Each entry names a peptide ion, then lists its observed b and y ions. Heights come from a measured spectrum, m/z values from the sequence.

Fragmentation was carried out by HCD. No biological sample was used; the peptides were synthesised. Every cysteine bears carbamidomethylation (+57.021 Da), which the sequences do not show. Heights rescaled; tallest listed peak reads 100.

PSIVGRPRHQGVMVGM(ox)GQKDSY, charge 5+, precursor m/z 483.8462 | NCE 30
182.0812 52 y(1)+
185.0921 11 b(2)+
269.1132 9 y(2)+
298.1761 2 b(3)+
349.1612 2 y(6)++
395.8915 12 b(11)+++
422.6789 3 y(7)++
428.9143 66 b(12)+++
432.2641 2 b(8)++
472.5945 62 b(13)+++
505.6173 13 b(14)+++
512.2351 20 y(4)+
524.6245 32 b(15)+++
573.6362 2 b(16)+++
592.6434 3 b(17)+++
593.3336 18 b(11)++
640.2937 4 y(5)+
642.8678 74 b(12)++
678.0279 2 b(19)+++
697.3151 28 y(6)+
708.3881 100 b(13)++
716.3702 7 b(20)+++
757.9222 8 b(14)++
786.4330 28 b(15)++
859.9507 3 b(16)++
888.4614 2 b(17)++
901.3720 2 y(8)+
952.4907 2 b(18)++

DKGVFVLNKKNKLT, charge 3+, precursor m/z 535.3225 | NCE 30
120.0655 15 y(1)+
233.1496 8 y(2)+
244.1292 21 b(2)+
301.1506 6 b(3)+
361.2445 2 y(3)+
366.2423 2 y(6)++
400.2191 8 b(4)+
423.2638 4 y(7)++
475.2875 6 y(4)+
479.8058 6 y(8)++
547.2875 10 b(5)+
565.3400 8 b(10)++
602.8743 31 y(10)++
603.3824 29 y(5)+
646.3559 12 b(6)+
652.4084 10 y(11)++
680.9192 100 y(12)++
686.4090 8 b(12)++
731.4774 4 y(6)+
742.9510 6 b(13)++
759.4399 4 b(7)+
845.5203 8 y(7)+
958.6044 6 y(8)+

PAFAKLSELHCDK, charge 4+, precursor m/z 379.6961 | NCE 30
147.1128 35 y(1)+
169.0972 99 b(2)+
258.1525 5 b(5)++
262.1397 19 y(2)+
280.1183 42 y(4)++
314.6945 8 b(6)++
316.1656 90 b(3)+
334.4955 2 y(8)+++
336.6603 47 y(5)++
365.5380 2 b(10)+++
377.1938 4 y(9)+++
387.2027 34 b(4)+
400.8729 6 y(10)+++
401.1816 6 y(6)++
422.1704 100 y(3)+
422.7318 5 b(8)++
444.6976 76 y(7)++
449.8957 20 y(11)+++
457.2238 5 b(12)+++
473.5747 19 y(12)+++
501.2397 34 y(8)++
515.2977 10 b(5)+
559.2293 94 y(4)+
565.2872 34 y(9)++
600.8057 30 y(10)++
672.3134 54 y(5)+
674.3399 11 y(11)++
801.3560 19 y(6)+
844.4564 2 b(8)+
888.3880 61 y(7)+
1001.4720 34 y(8)+

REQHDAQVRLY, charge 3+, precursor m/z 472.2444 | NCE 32
182.0812 11 y(1)+
276.1379 29 b(4)++
286.1510 14 b(2)+
295.1652 4 y(2)+
333.6513 100 b(5)++
369.1699 20 b(6)++
414.2096 65 b(3)+
433.1992 11 b(7)++
451.2664 12 y(3)+
482.7334 2 b(8)++
501.2618 5 y(8)++
550.3348 27 y(4)+
560.7839 5 b(9)++
666.2954 8 b(5)+
678.3933 37 y(5)+
737.3325 5 b(6)+
749.4304 55 y(6)+
864.4574 36 y(7)+

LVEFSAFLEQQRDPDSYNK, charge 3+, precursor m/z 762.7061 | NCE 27
147.1128 2 y(1)+
213.1598 38 b(2)+
261.1557 5 y(2)+
342.2024 14 b(3)+
424.2191 2 y(3)+
489.2708 1 b(4)+
511.2511 9 y(4)+
625.7916 3 y(10)++
690.3129 8 y(11)++
723.3308 15 y(6)+
746.8550 13 y(12)++
820.3892 18 y(13)++
855.9077 17 y(14)++
899.4238 34 y(15)++
972.9579 41 y(16)++
994.4589 3 y(8)+
1037.4792 100 y(17)++
1087.0134 8 y(18)++
1250.5760 2 y(10)+

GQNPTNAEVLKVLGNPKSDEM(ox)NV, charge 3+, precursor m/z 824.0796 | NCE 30
118.0863 3 y(1)+
186.0873 100 b(2)+
232.1292 13 y(2)+
300.1302 30 b(3)+
379.1646 6 y(3)+
498.2307 3 b(5)+
508.2072 3 y(4)+
626.3383 4 b(12)++
723.8665 3 y(13)++
838.3611 3 y(7)+
894.4641 6 y(16)++
929.9826 7 y(17)++
935.4139 23 y(8)+
987.0040 9 y(18)++
1024.5059 3 b(10)+
1037.5278 13 y(19)++
1049.4568 4 y(9)+
1086.0543 68 y(20)++
1106.4783 22 y(10)+
1143.0757 27 y(21)++
1219.5624 14 y(11)+
1318.6307 5 y(12)+
1446.7257 5 y(13)+

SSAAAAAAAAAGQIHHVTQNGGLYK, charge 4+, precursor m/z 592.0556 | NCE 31
147.1128 16 y(1)+
175.0713 45 b(2)+
246.1084 30 b(3)+
310.1761 21 y(2)+
317.1456 16 b(4)+
326.1767 2 y(6)++
388.1827 9 b(5)+
423.2602 4 y(3)+
459.2198 11 b(6)+
480.2816 4 y(4)+
517.9391 4 y(14)+++
530.2569 18 b(7)+
537.3031 14 y(5)+
541.6181 9 y(15)+++
558.7935 9 y(10)++
565.2971 18 y(16)+++
572.2922 6 b(19)+++
588.9762 9 y(17)+++
601.2940 21 b(8)+
612.6552 9 y(18)+++
627.3229 23 y(11)++
636.3342 14 y(19)+++
651.3461 11 y(6)+
660.0133 6 y(20)+++
672.3311 14 b(9)+
683.6923 3 y(21)+++
683.8649 12 y(12)++
693.8473 3 b(16)++
707.3714 4 y(22)+++
743.3815 8 b(17)++
747.8942 7 y(13)++
776.4050 87 y(14)++
779.4046 7 y(7)+
811.9235 93 y(15)++
847.4421 100 y(16)++
880.4523 24 y(8)+
882.9606 89 y(17)++
918.4792 56 y(18)++
953.9977 32 y(19)++
979.5208 15 y(9)+
989.5163 12 y(20)++
1025.0349 3 y(21)++
1028.5195 2 b(23)++
1116.5796 20 y(10)+
1253.6385 11 y(11)+
1366.7227 2 y(12)+

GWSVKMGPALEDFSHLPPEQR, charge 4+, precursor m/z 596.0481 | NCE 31
175.1190 6 y(1)+
244.1080 30 b(2)+
303.1775 12 y(2)+
313.6665 11 y(5)++
331.1401 1 b(3)+
438.7379 3 y(7)++
529.2729 10 y(4)+
555.7881 4 y(9)++
613.3016 6 y(10)++
626.3256 100 y(5)+
651.3280 12 y(17)+++
677.8229 10 y(11)++
684.3508 1 y(18)+++
689.3439 2 b(6)+
713.3615 17 y(19)+++
734.3650 8 y(12)++
739.4097 15 y(6)+
746.3654 4 b(7)+
769.8835 3 y(13)++
775.3879 5 y(20)+++
818.4099 8 y(14)++
843.4182 1 b(8)+
846.9207 14 y(15)++
876.4686 4 y(7)+
912.4409 13 y(16)++
914.4553 6 b(9)+
963.5007 4 y(8)+
976.4883 5 y(17)++
1225.5961 1 y(10)+

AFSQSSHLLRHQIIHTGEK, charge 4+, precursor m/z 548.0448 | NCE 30
147.1128 3 y(1)+
219.1128 13 b(2)+
333.1768 4 y(3)+
434.2245 5 y(4)+
527.9706 1 y(13)+++
556.9813 1 y(14)+++
571.2834 5 y(5)+
585.9849 11 b(15)+++
628.6782 5 y(16)+++
657.6888 100 y(17)+++
666.3807 8 y(11)++
684.3675 1 y(6)+
706.7116 17 y(18)+++
722.9228 8 y(12)++
791.4523 7 y(13)++
797.4516 1 y(7)+
834.9683 5 y(14)++
878.4843 20 y(15)++